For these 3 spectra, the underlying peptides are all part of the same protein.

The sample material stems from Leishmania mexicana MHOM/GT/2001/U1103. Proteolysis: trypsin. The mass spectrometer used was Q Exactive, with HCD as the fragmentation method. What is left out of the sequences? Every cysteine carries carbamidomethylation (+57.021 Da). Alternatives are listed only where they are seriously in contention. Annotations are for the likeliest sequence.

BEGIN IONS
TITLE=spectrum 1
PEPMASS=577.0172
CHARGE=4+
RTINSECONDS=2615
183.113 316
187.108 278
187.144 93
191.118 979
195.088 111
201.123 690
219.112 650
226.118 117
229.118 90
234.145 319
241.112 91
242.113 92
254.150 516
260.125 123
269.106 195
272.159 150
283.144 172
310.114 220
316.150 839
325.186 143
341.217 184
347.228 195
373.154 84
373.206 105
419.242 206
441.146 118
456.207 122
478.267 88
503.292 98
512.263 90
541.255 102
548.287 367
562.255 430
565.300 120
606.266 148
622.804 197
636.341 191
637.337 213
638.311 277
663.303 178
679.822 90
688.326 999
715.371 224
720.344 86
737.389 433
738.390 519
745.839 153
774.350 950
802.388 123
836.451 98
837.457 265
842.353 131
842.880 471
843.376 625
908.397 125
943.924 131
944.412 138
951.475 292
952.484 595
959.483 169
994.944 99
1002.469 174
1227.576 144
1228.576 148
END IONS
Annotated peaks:
419.242 y3 +IMR
548.287 y4 +E
622.804 y10^2+
688.326 y11^2+ +M
745.839 y12^2+ +D
774.350 y13^2+ +G
842.880 y14^2+ +H
562.255 y14^3+
908.397 y15^2+ +M
219.112 b2 +FA
802.388 y6-NH3
1002.469 y8-NH3
1227.576 y10-NH3
191.118 a2
254.150 int(AVT-H2O)
272.159 int(AVT)
310.114 int(HGD)
843.376 y14^2+ isotope
1228.576 y10-NH3 isotope
Proposed peptide: FAVTAMHGDMPQAERDEIMR (confidence 0.99)

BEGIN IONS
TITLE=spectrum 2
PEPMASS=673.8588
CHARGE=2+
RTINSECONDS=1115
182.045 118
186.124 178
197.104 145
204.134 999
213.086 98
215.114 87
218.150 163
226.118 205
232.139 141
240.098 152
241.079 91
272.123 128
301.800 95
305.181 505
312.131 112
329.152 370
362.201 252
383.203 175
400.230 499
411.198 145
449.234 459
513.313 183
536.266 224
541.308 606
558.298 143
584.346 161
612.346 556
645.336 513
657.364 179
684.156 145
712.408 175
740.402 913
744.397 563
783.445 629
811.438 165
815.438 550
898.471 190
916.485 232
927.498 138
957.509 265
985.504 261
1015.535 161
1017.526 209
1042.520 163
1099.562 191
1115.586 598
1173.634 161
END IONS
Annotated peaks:
204.134 y2 +GK
305.181 y3 +T
362.201 y4 +G
449.234 y5 +S
536.266 y6 +S
645.336 y13^2+
329.152 b3 +GRD
541.308 b5 +VI
612.346 b6 +A
740.402 b7 +Q
811.438 b8 +A
898.471 b9 +S
985.504 b10 +S
1042.520 b11 +G
186.124 y2-H2O
197.104 b2-NH3
312.131 b3-NH3
411.198 b4-NH3
513.313 a5
584.346 a6
712.408 a7
783.445 a8
957.509 a10
Proposed peptide: GRDVIAQASSGTGK (confidence 0.99)

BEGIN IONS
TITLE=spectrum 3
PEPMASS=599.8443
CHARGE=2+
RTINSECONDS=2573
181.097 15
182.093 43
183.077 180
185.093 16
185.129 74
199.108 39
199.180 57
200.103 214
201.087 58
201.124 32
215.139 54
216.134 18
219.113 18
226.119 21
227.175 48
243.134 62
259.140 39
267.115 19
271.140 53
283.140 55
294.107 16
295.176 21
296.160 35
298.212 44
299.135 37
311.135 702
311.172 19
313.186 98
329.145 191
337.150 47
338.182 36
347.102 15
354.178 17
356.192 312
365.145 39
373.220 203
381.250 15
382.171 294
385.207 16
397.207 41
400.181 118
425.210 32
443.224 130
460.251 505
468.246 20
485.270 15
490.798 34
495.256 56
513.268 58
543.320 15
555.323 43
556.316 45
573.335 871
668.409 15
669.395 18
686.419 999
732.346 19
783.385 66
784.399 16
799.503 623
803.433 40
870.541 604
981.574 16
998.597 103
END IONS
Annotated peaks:
373.220 y3 +PTR
460.251 y4 +S
573.335 y5 +L
686.419 y6 +I
799.503 y7 +L
870.541 y8 +A
998.597 y9 +Q
201.087 b2 +EA
329.145 b3 +Q
400.181 b4 +A
513.268 b5 +L
259.140 y2-NH3
356.192 y3-NH3
443.224 y4-NH3
555.323 y5-H2O
668.409 y6-H2O
669.395 y6-NH3
981.574 y9-NH3
490.798 y9-H2O^2+
183.077 b2-H2O
311.135 b3-H2O
382.171 b4-H2O
495.256 b5-H2O
485.270 a5
181.097 int(PT-H2O)
185.093 int(SP)
185.129 int(AL)
199.108 int(PT)
199.180 int(LI-CO)
200.103 int(AQ)
201.124 int(LS)
227.175 int(LI)
271.140 int(AQA)
298.212 int(ALI)
313.186 int(QAL)
Proposed peptide: EAQALILSPTR (confidence 0.99)

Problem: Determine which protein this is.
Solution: Probable eukaryotic initiation factor 4A (LMXM_28_1530, E9AZX3).

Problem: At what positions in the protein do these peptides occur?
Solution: GRDVIAQASSGTGK (54-67), EAQALILSPTR (85-95), FAVTAMHGDMPQAERDEIMR (280-299).

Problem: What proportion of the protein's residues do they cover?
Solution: A total of 45 of 389 residues (12%).